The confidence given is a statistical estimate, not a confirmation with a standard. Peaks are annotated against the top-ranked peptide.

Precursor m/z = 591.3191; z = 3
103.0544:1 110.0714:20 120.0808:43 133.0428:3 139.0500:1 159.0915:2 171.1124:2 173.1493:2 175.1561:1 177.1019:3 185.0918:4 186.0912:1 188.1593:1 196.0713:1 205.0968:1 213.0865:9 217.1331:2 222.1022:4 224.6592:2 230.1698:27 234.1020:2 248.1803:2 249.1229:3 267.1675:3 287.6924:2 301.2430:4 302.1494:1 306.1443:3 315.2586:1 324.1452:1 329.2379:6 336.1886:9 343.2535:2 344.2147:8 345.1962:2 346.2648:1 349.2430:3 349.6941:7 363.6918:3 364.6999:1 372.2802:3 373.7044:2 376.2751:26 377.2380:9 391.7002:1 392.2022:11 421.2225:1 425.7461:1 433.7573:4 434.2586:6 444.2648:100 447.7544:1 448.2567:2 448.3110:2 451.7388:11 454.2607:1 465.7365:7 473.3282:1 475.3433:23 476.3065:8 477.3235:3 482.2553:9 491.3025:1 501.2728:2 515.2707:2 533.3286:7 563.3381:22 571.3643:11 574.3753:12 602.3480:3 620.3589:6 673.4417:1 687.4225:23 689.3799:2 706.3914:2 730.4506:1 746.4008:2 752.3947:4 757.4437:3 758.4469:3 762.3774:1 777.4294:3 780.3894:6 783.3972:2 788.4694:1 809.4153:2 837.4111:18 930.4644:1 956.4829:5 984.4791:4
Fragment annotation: 376.2751 is y1 | 475.3433 is y2 | 687.4225 is y4 | 344.2147 is y4++ | 788.4694 is y5 | 377.2380 is b1 | 476.3065 is b2 | 533.3286 is b3 | 620.3589 is b4 | 780.3894 is b5 | 837.4111 is b6 | 984.4791 is b7 | 602.3480 is b4-H2O | 762.3774 is b5-H2O | 349.2430 is a1 | 448.3110 is a2 | 752.3947 is a5 | 809.4153 is a6 | 956.4829 is a7 | 306.1443 is internal GFT | 120.0808 is imm F | 133.0428 is imm C(cam) | 230.1698 is intact tag
Candidates, best first:
- [TMT6plex]-FVGSC[Carbamidomethyl]GFTPDVK[TMT6plex] | very high, 99%
Mods: a TMT 6/10/11-plex tag on the N-terminus, carbamidomethylation on C5 and a TMT 6/10/11-plex tag on K12
Chemical formula: C75[13C]8H128N16[15N]2O22S
Monoisotopic mass: 1770.9380 Da
Bond coverage: 10 of 11
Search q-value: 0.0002
Measured neutral mass: 1770.935 Da
Probably co-isolated: [TMT6plex]-DHPFGFVAVPTK[TMT6plex], 3+, precursor 591.67. Ions: 477.3235 is y2 | 482.2553 is b2 | 574.3753 is y3 | 673.4417 is y4 | 783.3972 is b5 | 930.4644 is b6

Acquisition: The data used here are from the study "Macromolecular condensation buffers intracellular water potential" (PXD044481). Organism: Mus musculus. Sample conditions: material: primary lung fibroblasts; tmt channels: control, hypoosmotic, hyperosmotic, low temperature, high temperature (duplicates) mixed in one run. Cleaved with trypsin. For these measurements the instrument was Q Exactive and fragmentation was done by HCD.